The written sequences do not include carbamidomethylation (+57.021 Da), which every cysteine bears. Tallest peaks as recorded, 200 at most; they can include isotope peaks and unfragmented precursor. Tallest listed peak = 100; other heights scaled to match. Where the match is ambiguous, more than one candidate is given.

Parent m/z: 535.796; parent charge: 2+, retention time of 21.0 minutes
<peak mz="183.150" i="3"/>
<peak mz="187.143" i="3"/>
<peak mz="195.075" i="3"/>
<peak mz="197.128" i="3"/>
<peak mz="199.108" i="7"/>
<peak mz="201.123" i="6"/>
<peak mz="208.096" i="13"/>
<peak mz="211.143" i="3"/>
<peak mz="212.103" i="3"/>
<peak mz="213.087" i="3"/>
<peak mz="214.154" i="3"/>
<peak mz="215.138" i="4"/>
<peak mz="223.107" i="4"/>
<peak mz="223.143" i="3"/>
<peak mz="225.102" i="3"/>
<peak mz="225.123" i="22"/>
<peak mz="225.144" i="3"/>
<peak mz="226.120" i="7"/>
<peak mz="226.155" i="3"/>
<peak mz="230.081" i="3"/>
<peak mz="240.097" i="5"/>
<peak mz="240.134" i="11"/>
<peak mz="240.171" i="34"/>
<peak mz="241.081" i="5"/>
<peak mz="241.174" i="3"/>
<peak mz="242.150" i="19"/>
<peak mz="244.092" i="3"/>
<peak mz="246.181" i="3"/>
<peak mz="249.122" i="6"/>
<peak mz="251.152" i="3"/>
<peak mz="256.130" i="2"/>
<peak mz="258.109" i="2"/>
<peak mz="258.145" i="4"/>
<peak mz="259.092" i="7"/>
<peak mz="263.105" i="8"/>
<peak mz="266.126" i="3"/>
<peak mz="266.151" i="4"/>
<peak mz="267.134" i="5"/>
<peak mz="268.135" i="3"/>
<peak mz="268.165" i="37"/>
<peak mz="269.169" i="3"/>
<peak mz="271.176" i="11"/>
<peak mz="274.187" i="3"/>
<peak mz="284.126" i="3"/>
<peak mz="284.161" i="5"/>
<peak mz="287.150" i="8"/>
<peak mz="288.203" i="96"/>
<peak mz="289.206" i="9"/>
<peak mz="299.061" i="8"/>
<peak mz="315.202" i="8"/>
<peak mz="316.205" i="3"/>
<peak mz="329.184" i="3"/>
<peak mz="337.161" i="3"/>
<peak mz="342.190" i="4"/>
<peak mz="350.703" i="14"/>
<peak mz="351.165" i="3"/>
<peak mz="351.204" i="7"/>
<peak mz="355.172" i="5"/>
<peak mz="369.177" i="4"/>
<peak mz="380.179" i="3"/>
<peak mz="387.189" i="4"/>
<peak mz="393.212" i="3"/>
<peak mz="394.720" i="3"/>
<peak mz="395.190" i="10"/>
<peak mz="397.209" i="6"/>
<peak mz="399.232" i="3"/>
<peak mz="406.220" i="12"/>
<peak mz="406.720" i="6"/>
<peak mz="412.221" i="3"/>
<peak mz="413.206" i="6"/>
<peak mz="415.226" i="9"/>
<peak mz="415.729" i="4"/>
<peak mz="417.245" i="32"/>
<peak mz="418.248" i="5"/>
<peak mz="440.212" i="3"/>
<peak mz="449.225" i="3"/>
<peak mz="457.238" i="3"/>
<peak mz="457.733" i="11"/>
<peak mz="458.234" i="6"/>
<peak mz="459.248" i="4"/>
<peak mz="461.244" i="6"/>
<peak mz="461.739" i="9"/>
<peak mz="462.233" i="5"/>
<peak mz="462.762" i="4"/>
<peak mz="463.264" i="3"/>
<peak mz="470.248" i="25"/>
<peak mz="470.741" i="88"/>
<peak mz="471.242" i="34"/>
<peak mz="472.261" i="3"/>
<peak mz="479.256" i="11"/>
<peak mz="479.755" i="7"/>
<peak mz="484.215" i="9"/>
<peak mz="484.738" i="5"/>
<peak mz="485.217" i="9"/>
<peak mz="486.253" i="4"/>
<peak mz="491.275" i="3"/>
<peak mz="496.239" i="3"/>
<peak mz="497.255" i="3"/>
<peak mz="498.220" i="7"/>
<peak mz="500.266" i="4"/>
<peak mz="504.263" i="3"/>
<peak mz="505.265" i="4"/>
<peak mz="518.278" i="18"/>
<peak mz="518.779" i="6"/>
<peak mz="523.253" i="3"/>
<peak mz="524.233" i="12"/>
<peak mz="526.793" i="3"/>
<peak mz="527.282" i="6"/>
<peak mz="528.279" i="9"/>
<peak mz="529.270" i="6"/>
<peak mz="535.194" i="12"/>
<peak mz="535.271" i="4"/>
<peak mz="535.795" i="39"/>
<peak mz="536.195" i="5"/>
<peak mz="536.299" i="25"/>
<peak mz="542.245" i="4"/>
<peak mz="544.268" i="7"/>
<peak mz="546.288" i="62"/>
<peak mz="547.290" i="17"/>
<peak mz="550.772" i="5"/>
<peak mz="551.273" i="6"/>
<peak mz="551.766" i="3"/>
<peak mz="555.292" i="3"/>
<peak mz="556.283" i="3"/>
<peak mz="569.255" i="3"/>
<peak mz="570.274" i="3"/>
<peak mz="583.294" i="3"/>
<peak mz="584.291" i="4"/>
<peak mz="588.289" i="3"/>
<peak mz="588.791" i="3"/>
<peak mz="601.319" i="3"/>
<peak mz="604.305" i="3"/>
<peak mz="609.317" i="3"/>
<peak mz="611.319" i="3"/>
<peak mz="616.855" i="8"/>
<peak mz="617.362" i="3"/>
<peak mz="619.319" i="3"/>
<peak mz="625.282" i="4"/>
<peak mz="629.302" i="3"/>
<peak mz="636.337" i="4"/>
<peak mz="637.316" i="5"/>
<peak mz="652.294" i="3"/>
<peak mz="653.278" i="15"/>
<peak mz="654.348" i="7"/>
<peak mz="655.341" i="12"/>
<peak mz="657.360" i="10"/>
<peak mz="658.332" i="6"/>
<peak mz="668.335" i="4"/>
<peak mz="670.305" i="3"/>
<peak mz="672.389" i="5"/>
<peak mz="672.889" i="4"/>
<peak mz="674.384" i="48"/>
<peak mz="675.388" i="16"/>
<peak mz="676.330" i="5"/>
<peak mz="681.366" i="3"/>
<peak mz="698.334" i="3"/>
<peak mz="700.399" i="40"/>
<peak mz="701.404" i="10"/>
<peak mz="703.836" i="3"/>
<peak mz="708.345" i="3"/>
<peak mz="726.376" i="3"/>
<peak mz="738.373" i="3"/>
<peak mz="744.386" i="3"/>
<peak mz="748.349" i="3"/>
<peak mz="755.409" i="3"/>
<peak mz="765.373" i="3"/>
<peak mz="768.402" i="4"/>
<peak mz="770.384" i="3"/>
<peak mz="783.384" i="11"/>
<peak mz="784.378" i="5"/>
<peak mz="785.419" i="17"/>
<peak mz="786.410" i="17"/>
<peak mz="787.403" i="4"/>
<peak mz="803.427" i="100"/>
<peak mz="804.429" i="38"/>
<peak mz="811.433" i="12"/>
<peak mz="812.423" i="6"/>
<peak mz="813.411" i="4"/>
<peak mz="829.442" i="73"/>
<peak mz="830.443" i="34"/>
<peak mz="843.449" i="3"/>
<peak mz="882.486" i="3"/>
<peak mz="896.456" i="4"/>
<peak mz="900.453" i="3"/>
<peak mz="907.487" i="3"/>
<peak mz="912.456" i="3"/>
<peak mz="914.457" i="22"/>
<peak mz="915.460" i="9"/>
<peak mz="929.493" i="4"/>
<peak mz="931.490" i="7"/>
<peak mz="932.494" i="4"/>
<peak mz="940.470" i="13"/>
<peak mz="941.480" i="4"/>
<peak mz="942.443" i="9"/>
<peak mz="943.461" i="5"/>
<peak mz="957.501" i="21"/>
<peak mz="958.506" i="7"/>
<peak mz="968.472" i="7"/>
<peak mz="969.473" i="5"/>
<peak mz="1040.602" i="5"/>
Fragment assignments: -
Call: no confident match

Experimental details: The proteins were cleaved with trypsin. Acquisition: HCD on Q Exactive.